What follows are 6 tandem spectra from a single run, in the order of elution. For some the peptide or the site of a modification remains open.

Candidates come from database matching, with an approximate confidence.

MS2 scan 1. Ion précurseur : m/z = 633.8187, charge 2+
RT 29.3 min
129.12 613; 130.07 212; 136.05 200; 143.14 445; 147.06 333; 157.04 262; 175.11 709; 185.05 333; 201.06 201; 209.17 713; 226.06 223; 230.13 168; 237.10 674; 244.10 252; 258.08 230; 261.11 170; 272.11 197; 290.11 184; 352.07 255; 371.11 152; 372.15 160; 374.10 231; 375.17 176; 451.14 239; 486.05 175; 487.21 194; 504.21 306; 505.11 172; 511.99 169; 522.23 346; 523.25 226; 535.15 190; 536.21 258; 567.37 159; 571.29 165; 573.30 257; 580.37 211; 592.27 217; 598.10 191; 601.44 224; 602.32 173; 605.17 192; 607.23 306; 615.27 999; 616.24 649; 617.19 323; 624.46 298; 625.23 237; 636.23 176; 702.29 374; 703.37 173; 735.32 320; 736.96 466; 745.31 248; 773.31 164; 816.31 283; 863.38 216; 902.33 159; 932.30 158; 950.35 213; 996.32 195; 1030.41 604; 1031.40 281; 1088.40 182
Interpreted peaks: 147.06 [y1]; 261.11 [y2]; 375.17 [y3]; 535.15 [y4]; 745.31 [y6]; 816.31 [y7]; 1030.41 [y9]; 237.10 [b2]; 352.07 [b3]; 451.14 [b4]; 522.23 [b5]; 129.12 [y1-18]; 244.10 [y2-17]; 209.17 [a2]; 504.21 [b5-18 or b9^2]; 1031.40 [y9 iso1]
Putative peptide: HVDVAIPC[+57.0215]NNK [99%]

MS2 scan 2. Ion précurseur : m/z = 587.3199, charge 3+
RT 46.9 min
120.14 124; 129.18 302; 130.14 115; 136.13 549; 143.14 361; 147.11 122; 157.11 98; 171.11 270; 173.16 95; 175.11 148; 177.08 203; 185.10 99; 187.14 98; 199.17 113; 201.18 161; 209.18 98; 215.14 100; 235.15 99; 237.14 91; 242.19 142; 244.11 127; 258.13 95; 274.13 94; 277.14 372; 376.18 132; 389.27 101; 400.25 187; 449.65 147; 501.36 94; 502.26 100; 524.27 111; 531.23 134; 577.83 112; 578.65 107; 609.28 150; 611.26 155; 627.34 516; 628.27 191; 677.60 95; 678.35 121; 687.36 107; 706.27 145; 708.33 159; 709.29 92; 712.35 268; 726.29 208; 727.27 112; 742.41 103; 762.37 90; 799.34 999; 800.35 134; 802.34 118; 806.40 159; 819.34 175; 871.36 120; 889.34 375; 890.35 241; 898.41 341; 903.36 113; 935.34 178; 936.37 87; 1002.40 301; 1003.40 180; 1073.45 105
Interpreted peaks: 147.11 [y1]; 806.40 [y7]; 935.34 [y8]; 611.26 [y11^2]; 762.37 [y14^2]; 237.14 [b2]; 242.19 [b4^2]; 627.34 [b6]; 726.29 [b7]; 129.18 [y1-18]; 258.13 [y2-17]; 609.28 [b6-18]; 708.33 [b7-18]; 209.18 [a2]; 120.14 [imm. F]; 628.27 [b6 iso1]; 709.29 [b7-18 iso1]; 727.27 [b7 iso1]; 936.37 [y8 iso1]
Putative peptide: HVVFGSVVEGM[+15.9949]DVIKK [95%]

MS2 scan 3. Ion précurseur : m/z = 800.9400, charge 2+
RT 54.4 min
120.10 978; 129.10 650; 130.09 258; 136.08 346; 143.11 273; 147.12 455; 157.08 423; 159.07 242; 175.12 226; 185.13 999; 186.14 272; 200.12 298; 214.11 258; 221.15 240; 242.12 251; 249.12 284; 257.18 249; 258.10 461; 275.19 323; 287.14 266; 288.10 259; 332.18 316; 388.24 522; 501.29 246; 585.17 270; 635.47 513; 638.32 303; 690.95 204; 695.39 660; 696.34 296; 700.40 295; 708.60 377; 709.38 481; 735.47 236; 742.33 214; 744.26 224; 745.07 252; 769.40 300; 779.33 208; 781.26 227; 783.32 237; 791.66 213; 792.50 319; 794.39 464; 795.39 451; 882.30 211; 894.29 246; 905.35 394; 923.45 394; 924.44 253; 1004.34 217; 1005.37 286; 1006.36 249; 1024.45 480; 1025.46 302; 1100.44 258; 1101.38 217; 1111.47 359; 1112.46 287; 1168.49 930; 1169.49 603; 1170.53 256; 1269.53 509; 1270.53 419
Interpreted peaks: 147.12 [y1]; 275.19 [y2]; 388.24 [y3]; 501.29 [y4]; 638.32 [y5]; 695.39 [y6]; 794.39 [y7]; 923.45 [y8]; 1024.45 [y9]; 1111.47 [y10]; 1168.49 [y11]; 1269.53 [y12]; 635.47 [y12^2]; 744.26 [y14^2]; 185.13 [b2]; 332.18 [b3]; 1100.44 [b11]; 129.10 [y1-18]; 257.18 [y2-18]; 735.47 [y14-18^2]; 157.08 [a2]; 779.33 [a8]; 120.10 [imm. F]; 696.34 [y6 iso1]; 924.44 [y8 iso1]; 1025.46 [y9 iso1]; 1101.38 [b11 iso1]; 1112.46 [y10 iso1]; 1169.49 [y11 iso1]; 1270.53 [y12 iso1]
Putative peptide: IAFTGSTEVGHIIQK [99%]

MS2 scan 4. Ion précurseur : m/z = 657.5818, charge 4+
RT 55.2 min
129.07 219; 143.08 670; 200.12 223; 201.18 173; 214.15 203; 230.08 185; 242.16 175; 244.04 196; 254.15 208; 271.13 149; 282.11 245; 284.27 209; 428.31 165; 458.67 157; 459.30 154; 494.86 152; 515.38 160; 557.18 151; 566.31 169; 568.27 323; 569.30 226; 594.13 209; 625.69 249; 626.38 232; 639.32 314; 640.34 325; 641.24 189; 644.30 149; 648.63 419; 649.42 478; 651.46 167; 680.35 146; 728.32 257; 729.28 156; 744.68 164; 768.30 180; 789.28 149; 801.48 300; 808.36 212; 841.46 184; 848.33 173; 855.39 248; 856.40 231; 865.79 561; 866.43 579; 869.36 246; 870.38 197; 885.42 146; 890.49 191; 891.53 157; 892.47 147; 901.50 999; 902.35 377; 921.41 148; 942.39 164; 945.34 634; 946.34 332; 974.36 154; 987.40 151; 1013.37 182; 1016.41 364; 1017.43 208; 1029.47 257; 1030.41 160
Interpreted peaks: 284.27 [y2]; 200.12 [y3^2]; 728.32 [y7]; 841.46 [y8]; 942.39 [y9]; 1013.37 [y10]; 890.49 [y17^2]; 848.33 [b8]; 945.34 [b9]; 808.36 [b15^2]; 1029.47 [b20^2]; 129.07 [y1-18]; 729.28 [y7 iso1]; 946.34 [b9 iso1]
Putative peptide: SM[+15.9949]SKPVTTPEEIAQVATISANGDHK [90%]

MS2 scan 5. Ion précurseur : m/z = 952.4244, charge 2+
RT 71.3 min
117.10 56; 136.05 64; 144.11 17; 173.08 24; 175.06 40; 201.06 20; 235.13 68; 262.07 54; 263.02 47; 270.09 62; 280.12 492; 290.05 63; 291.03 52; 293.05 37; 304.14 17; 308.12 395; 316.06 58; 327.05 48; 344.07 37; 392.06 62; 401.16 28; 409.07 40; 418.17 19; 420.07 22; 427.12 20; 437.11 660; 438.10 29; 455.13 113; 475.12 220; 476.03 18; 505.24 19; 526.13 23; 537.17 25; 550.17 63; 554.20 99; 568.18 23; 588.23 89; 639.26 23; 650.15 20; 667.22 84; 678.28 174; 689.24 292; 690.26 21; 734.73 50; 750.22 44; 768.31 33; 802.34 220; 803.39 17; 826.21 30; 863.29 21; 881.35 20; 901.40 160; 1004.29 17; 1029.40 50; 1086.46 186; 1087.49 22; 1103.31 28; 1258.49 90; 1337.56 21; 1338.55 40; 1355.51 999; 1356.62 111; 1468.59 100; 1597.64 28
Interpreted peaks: 826.21 [y7]; 201.06 [b2]; 316.06 [b3]; 293.05 [y2-17]; 173.08 [a2]; 401.16 [a4]; 136.05 [imm. Y]
Putative peptide: SLDLFNC[+57.0215]EVTNADDYK [55%] or C[+57.0215]PGM[+15.9949]KC[+57.0215]GSTFNQTRSR via the M+1 peak [15%]

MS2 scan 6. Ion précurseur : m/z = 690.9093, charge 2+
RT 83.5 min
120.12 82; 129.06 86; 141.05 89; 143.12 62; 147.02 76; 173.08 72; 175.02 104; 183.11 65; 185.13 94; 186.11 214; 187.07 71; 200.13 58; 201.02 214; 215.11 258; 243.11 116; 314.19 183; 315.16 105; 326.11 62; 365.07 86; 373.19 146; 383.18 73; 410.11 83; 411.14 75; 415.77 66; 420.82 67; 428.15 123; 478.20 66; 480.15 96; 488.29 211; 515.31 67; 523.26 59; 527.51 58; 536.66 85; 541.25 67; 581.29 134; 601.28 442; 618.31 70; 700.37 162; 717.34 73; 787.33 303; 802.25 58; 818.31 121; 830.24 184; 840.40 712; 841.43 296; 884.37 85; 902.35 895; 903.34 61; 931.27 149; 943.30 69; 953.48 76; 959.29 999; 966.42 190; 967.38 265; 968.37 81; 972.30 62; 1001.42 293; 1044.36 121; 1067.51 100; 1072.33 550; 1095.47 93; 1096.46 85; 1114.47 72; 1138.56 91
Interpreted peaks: 147.02 [y1]; 515.31 [y5]; 840.40 [y8]; 420.82 [y8^2]; 953.48 [y9]; 1067.51 [y10]; 1138.56 [y11]; 243.11 [b2]; 314.19 [b3]; 428.15 [b4]; 541.25 [b5]; 129.06 [y1-18]; 410.11 [b4-18]; 523.26 [b5-18]; 215.11 [a2]; 841.43 [y8 iso1]
Putative peptide: ELANIPEVIAAIK [85%]

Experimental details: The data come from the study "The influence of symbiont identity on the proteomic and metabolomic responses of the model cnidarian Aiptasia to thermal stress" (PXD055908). Sampled organism(s): Exaiptasia diaphana. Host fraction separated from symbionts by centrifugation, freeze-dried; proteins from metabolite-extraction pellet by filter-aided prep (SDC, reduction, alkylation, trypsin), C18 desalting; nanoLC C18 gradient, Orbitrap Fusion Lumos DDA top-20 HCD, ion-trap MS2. Conditions of this sample: material: host tissue fraction (symbionts removed). Proteins were subjected to digestion with trypsin. Instrument: Orbitrap Fusion Lumos; fragmentation: HCD. Fragment tolerance: 0.5 m/z.